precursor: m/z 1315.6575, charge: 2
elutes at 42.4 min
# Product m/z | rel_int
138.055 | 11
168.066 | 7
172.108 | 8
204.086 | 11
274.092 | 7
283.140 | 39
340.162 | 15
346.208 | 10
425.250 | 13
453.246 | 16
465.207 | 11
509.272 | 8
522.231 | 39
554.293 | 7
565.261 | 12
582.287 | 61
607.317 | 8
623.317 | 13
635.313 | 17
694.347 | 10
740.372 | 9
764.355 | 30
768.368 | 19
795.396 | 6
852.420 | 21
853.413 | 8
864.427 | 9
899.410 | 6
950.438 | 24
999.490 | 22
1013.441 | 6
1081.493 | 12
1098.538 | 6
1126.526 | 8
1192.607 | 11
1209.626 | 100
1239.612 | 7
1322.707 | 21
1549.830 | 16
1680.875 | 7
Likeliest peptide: (pyro)-QAPGQGLEWMGGIIPIFGTANYAQK
Chance of being right: 0.99
Formula: C121H180N30O34S; Precursor mass error: +0.2 ppm; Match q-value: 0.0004
Assigned peaks: 1209.626 = y11, 582.287 = int(PGQGLE), 522.231 = b6, 283.140 = int(PGQ), 764.355 = b8, 950.438 = b9, 999.490 = y9, 1322.707 = y12, 852.420 = y8, 635.313 = b7, 1549.830 = y15, 453.246 = int(PGQGL), 340.162 = int(PGQG), 623.317 = y5, 465.207 = b5, 1192.607 = y11-NH3, 346.208 = y3, 694.347 = y6, 607.317 = a7, 509.272 = y4, 1680.875 = y16, 795.396 = y7

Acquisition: The sample was taken from Homo sapiens. Recorded for this sample: material: serum; clinical group: HLA-conferred type 1 diabetes risk. Protease used: trypsin. Precursors were fragmented using HCD; instrument: Q Exactive HF.